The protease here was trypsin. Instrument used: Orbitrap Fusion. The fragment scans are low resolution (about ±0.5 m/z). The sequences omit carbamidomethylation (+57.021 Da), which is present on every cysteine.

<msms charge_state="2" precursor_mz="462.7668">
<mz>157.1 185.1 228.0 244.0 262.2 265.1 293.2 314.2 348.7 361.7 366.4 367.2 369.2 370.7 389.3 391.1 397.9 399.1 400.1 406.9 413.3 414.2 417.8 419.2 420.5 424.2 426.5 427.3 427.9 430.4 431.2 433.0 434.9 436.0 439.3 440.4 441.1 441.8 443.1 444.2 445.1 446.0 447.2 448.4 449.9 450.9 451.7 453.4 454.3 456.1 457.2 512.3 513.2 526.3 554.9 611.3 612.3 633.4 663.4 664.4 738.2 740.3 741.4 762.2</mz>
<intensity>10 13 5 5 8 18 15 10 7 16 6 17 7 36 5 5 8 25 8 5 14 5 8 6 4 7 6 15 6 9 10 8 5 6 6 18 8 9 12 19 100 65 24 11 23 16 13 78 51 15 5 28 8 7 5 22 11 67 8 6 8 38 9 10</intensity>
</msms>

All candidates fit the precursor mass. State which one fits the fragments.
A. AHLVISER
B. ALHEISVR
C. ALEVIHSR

Answer: C, ALEVIHSR.

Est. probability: 0.99
Fragment assignments:
157.1  a2 or y1-H2O
185.1  b2
244.0  y2-H2O
262.2  y2
314.2  b3
370.7  y6++
399.1  y3
400.1  y3 isotope
413.3  b4
414.2  b4 isotope
427.3  y7++
453.4  parent-H2O++
512.3  y4
513.2  y4 isotope
526.3  b5
611.3  y5
612.3  y5 isotope
663.4  b6
740.3  y6
741.4  y6 isotope